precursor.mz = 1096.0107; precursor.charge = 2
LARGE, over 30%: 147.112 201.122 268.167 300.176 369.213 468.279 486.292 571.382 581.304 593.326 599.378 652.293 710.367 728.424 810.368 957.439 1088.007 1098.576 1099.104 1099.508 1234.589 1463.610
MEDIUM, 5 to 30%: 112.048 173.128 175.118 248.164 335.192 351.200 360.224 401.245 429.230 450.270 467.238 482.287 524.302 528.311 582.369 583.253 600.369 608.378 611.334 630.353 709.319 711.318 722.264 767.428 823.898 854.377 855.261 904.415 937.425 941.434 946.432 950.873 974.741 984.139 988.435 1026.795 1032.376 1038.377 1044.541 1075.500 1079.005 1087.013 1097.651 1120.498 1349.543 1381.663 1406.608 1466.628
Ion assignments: y1 = 147.112 | a2 = 173.128 | b2 = 201.122 | y2 = 248.164 | y3 = 335.192 | b4-H2O = 369.213 | b5-H2O = 468.279 | b5 = 486.292 | a6 = 571.382 | b6 = 599.378 | y6 = 652.293 | y7 = 709.319 | b7 = 728.424 | b8-H2O = 767.428 | y8 = 810.368 | y18-H2O²⁺ = 937.425 | y18²⁺ = 946.432 | y9 = 957.439 | p-H2O²⁺ = 1087.013 | y10 = 1120.498 | b12 = 1234.589 | y12 = 1349.543 | b13 = 1381.663 | y13 = 1406.608 | y14 = 1463.610
Peptide call: TVVSVLEGGDNYFTGADMSTK
Confidence in the match: 0.99
Monoisotopic mass: 2190.0151 Da
Bond coverage: 15 of 20
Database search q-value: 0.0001
Measured neutral mass: 2190.007 Da
Residues whose order the peaks leave open: T1-V2, S4-V5, D10-N11, A16-M18

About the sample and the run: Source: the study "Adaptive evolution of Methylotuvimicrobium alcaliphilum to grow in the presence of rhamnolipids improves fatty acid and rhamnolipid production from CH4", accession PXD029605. The biological material was derived from Methylotuvimicrobium alcaliphilum 20Z. Sample conditions: material: cells; medium: Pi medium with methane. Protease for the digest: trypsin. Note that the instrument was 6550 iFunnel Q-TOF LC/MS.